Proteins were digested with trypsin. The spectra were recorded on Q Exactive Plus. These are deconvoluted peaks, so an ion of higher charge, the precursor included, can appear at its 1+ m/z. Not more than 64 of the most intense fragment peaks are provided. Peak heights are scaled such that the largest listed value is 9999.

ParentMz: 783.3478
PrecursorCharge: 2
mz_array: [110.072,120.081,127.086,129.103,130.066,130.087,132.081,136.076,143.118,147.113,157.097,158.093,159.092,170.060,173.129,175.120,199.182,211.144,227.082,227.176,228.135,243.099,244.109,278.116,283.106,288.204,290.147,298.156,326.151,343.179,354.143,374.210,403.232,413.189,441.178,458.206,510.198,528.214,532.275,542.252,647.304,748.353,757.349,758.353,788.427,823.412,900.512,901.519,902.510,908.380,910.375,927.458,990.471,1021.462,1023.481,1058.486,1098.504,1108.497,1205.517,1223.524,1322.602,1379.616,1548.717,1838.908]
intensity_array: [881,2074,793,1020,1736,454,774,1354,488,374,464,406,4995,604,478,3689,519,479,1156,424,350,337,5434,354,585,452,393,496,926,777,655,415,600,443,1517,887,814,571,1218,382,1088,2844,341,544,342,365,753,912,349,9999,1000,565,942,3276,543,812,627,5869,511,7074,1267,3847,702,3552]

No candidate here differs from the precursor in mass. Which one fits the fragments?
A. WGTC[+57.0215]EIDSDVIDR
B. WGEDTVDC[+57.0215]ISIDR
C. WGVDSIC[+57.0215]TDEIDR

Option: C; peptide: WGVDSIC[+57.0215]TDEIDR.

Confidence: high, 99%
Assigned peaks:
175.120	y1
290.147	y2
403.232	y3
532.275	y4
647.304	y5
748.353	y6
908.380	y7
1021.462	y8
1108.497	y9
1223.524	y10
1322.602	y11
1379.616	y12
244.109	b2
343.179	b3
458.206	b4
158.093	y1-NH3
1205.517	y10-H2O
129.103	int(GV-CO)
157.097	int(GV)
159.092	immonium W